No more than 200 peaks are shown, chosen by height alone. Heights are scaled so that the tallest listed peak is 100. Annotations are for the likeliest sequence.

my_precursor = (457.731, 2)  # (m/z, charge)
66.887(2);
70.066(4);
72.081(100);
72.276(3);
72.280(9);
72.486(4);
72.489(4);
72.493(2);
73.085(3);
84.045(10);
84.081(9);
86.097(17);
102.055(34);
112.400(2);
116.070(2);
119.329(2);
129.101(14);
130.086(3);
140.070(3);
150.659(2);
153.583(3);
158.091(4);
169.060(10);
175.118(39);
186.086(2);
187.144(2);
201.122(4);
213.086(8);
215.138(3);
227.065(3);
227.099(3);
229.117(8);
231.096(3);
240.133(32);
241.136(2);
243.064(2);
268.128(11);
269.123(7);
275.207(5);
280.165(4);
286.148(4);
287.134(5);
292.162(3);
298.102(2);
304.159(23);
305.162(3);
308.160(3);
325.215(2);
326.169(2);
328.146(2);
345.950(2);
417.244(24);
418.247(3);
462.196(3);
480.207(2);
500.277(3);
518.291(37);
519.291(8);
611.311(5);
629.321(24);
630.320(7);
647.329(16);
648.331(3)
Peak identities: 175.118 y1 +R | 304.159 y2 +E | 417.244 y3 +L | 518.291 y4 +T | 647.329 y5 +E | 169.060 b2 +[-17.0265]-QG | 268.128 b3 +V | 158.091 y1-NH3 | 286.148 y2-H2O | 287.134 y2-NH3 | 500.277 y4-H2O | 629.321 y5-H2O | 480.207 b5-H2O | 84.045 a1 | 240.133 a3 | 187.144 int TL-CO | 201.122 int VE-CO | 213.086 int ET-H2O | 215.138 int TL | 229.117 int VE | 231.096 int ET | 72.081 immonium V | 86.097 immonium L/I | 102.055 immonium E | 241.136 a3 13C | 305.162 y2 13C | 418.247 y3 13C | 519.291 y4 13C | 630.320 y5-H2O 13C | 648.331 y5 13C
Leading candidate: [-17.0265]-QGVETLER - 0.99
PTMs: cyclisation to pyroglutamate on the N-terminus | Molecular formula: C38H63N11O15 | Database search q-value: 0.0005 | Order not fixed by the main ion series: Q1-G2

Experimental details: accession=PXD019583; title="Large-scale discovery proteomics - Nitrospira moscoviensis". Derived from Nitrospira moscoviensis. Experimental condition: run type: fraction series; strain: M-1; genome: NZ_CP011801.1; material: cells; medium: NOB mineral salts medium with nitrite; setting: membrane bioreactor, steady state; extract: soluble protein fraction, high pH reversed-phase fractionated; fraction: high pH fraction 1. Protease: trypsin. Tandem mass spectra were obtained on Q Exactive.